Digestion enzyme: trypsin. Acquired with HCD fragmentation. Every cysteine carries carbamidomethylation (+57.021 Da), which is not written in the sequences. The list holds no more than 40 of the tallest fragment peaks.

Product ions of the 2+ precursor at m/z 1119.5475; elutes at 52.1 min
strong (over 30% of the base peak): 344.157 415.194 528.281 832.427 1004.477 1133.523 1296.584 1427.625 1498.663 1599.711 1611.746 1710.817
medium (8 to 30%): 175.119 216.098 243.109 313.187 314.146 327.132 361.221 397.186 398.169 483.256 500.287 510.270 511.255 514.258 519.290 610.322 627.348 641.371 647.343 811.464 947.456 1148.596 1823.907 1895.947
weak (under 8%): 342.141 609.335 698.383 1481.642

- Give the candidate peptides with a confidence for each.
    TNQAIVIAMYEGDNAQSASVR [secure]

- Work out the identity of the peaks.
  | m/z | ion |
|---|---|
| 175.119 | y1+ |
| 216.098 | b2+ |
| 243.109 | internal-NQ |
| 313.187 | internal-QAI |
| 314.146 | internal-NQA |
| 327.132 | b3-NH3+ |
| 344.157 | b3+ |
| 361.221 | y3+ |
| 397.186 | b4-H2O+ |
| 398.169 | b4-NH3+ |
| 415.194 | b4+ |
| 500.287 | a5+ |
| 510.270 | b5-H2O+ |
| 511.255 | b5-NH3+ |
| 519.290 | y5+ |
| 528.281 | b5+ |
| 609.335 | b6-H2O+ |
| 610.322 | b6-NH3+ |
| 627.348 | b6+ |
| 647.343 | y6+ |
| 811.464 | b8+ |
| 832.427 | y8+ |
| 947.456 | y9+ |
| 1004.477 | y10+ |
| 1133.523 | y11+ |
| 1296.584 | y12+ |
| 1427.625 | y13+ |
| 1481.642 | y14-NH3+ |
| 1498.663 | y14+ |
| 1611.746 | y15+ |
| 1710.817 | y16+ |
| 1823.907 | y17+ |